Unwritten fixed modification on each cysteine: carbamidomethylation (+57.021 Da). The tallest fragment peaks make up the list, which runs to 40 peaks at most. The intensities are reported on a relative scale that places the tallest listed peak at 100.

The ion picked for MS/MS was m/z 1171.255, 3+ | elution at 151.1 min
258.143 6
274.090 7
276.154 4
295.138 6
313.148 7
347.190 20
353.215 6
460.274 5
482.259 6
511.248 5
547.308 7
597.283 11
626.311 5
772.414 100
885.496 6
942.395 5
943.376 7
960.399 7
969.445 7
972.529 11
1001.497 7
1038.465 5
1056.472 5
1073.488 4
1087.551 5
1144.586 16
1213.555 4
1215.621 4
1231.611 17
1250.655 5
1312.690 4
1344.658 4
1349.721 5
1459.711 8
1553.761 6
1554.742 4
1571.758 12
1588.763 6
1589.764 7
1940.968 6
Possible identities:
1. EATNLCN(+0.98)GVLASLNLPAALEDLSGDSIPQSIAEK (85%)
Elemental formula: C149H247N39O56S
Calculated monoisotopic mass: 3510.7400 Da
Share of listed intensity explained: 88%
Backbone bonds with an ion: 16 of 33
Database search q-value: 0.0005
Protein match: Programmed cell death 6-interacting protein (pdcd6ip, A0A671U1Q6)
Position in protein: 386-419
Organism: Sparus aurata
Neutral mass: 3510.743 Da
Order not fixed by the main ion series: E1-V9, A11-L13, N14-L15, P16-L19, D21-L22, P28-Q29, E33-K34
Fragment matches: 258.143 y2-H2O, 276.154 y2, 295.138 PQS-H2O internal, 313.148 PQS internal, 347.190 y3, 353.215 LPAA internal, 460.274 y4, 482.259 PAALE internal, 511.248 b5-H2O, 547.308 y5, 597.283 PAALED internal, 626.311 PQSIAE internal, 772.414 y7, 885.496 y8, 942.395 b9-H2O, 943.376 b9-NH3, 960.399 b9, 972.529 y9, 1056.472 b10-NH3, 1073.488 b10, 1087.551 y10, 1144.586 y11, 1213.555 b12-H2O, 1231.611 y12, 1344.658 b13, 1459.711 y14, 1553.761 b15-H2O, 1554.742 b15-NH3, 1571.758 b15, 1588.763 y15, 1589.764 y15 isotope, 1940.968 y19

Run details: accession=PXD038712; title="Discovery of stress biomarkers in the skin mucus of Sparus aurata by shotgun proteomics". Sample species: Sparus aurata. Experimental condition: material: skin mucus; treatment: hypoxia. Proteolysis was carried out with trypsin. Instrument: Q Exactive.